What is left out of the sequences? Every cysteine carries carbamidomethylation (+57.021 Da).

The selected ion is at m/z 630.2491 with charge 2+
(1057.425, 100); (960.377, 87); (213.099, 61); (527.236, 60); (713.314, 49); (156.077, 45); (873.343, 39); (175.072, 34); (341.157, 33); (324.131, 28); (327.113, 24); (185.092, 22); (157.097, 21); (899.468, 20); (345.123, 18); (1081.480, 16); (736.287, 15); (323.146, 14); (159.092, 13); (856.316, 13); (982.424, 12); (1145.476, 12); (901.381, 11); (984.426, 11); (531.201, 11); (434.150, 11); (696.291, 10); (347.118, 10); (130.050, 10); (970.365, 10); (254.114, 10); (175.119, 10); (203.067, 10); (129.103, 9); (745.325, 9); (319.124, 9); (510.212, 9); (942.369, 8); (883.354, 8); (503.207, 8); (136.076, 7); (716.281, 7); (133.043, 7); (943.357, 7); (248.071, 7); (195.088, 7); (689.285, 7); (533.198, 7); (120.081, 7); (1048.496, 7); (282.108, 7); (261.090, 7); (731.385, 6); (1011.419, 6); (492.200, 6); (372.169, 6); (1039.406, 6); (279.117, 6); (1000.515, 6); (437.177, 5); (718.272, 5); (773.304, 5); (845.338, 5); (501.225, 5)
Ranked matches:
* DSPSCWWQGH - high, 99%
Chemical formula: C55H70N16O17S; Calculated mass: 1258.4826 Da; Explained intensity: 76%; Bonds covered: 8 of 9; Protein match: Uncharacterized protein (g.10004, A0A1B6F503); Location: 121-130
Ions assigned:
1057.43  y8
960.38  y7
213.10  y2
527.24  y4
713.31  y5
156.08  y1
873.34  y6
175.07  a2
341.16  y3
324.13  y3-NH3
327.11  internal PSC-H2O
185.09  internal SP
157.10  internal SP-CO
345.12  internal PSC
323.15  y3-H2O
159.09  Imm-W
856.32  y6-NH3
531.20  internal PSCW
434.15  internal SCW
696.29  y5-NH3
347.12  internal CW
203.07  b2
319.12  internal CW-CO
510.21  y4-NH3
942.37  y7-H2O
133.04  Imm-C(cam)
943.36  y7-NH3
248.07  internal SC
195.09  y2-H2O
533.20  internal CWW
282.11  b3-H2O
372.17  internal WQG
437.18  y6^2+
845.34  internal PSCWWQ
501.23  internal WWQ

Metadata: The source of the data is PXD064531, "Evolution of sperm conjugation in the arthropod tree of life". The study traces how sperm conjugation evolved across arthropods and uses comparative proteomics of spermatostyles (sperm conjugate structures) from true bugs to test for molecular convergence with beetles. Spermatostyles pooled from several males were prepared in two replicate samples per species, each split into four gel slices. The protease here was trypsin. Run on Orbitrap Fusion Lumos.